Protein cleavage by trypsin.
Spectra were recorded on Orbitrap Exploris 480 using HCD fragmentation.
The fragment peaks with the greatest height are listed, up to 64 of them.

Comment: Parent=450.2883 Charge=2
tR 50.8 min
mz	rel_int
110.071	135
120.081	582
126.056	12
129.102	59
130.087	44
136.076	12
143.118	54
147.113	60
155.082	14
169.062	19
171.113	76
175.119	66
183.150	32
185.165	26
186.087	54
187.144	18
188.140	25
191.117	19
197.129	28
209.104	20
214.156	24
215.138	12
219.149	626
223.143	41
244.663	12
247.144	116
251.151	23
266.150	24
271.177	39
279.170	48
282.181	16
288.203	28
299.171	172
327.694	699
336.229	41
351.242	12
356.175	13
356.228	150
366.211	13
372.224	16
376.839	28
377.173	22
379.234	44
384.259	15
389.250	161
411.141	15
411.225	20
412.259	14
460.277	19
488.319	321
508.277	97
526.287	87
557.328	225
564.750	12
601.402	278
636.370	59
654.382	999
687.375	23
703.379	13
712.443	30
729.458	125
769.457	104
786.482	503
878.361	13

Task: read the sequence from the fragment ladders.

The precursor at m/z 450.2883, charge 2+, has a neutral mass of 898.562 Da.

Stepping through the y ions from the C-terminus, beginning from water plus a proton (19.018):
y1 175.119: +156.101 = R
y2 288.203: +113.084 = L/I
y3 389.250: +101.047 = T
y4 488.319: +99.069 = V
y5 601.402: +113.083 = L/I
y6 729.458: +128.056 = Q
y7 786.482: +57.024 = G
Remaining mass between the last y ion and MH+: 113.09 = L/I

b ladder, starting at 1.007 for a proton, read from the N-terminus:
b2 171.113: +170.106 = a gap, perhaps A + V, or G + L/I
b3 299.171: +128.058 = Q
b4 412.259: +113.088 = L/I

Match: IGQIVTIR, calculated mass 898.560 Da. These steps cannot tell L from I.

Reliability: 0.99
Matched peaks: 175.119 is y1; 288.203 is y2; 389.250 is y3; 488.319 is y4; 244.663 is y4 2+; 601.402 is y5; 729.458 is y6; 786.482 is y7; 171.113 is b2; 299.171 is b3; 412.259 is b4; 372.224 is y3-NH3; 356.228 is y6-H2O 2+; 769.457 is y7-NH3; 143.118 is a2; 271.177 is a3; 384.259 is a4